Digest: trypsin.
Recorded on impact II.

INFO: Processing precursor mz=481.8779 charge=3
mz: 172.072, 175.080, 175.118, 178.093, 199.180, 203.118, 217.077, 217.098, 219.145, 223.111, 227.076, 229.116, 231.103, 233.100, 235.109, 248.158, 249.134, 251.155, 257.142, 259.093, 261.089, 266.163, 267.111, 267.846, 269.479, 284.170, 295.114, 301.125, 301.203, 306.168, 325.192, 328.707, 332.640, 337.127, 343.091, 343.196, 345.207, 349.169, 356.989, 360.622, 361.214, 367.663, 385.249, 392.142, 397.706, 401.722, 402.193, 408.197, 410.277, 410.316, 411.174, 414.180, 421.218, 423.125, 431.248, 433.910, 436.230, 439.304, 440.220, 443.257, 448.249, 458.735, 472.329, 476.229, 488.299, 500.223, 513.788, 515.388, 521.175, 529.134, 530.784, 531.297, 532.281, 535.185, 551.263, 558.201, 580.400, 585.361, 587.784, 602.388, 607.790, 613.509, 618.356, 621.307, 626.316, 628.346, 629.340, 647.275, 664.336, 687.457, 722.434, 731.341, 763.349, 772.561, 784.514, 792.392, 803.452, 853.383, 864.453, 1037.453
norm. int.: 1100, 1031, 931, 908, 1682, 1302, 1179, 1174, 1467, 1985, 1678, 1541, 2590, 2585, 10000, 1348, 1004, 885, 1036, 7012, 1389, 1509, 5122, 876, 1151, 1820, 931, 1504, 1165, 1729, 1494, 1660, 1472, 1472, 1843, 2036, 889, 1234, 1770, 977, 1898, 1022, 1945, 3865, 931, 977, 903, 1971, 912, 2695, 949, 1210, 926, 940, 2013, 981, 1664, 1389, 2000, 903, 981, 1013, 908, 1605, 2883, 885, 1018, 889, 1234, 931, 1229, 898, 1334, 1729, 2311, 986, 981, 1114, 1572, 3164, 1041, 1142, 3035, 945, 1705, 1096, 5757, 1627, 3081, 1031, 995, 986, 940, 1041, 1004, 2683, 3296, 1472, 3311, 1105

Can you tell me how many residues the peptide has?
A total of 11 residues.

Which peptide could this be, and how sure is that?
DFEEMYPTFHK (confidence 0.99)

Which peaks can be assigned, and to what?
235.11 is a(2), 284.17 is y(2), 306.17 is y(5)-H2O^2, 392.14 is b(3), 431.25 is y(3), 521.18 is b(4), 532.28 is y(4), 629.34 is y(5), 792.39 is y(6)

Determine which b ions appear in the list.
b3 and b4.

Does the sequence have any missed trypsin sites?
No.

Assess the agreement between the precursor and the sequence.
Calculation gives m/z 481.8798, hence an error of -4.0 ppm.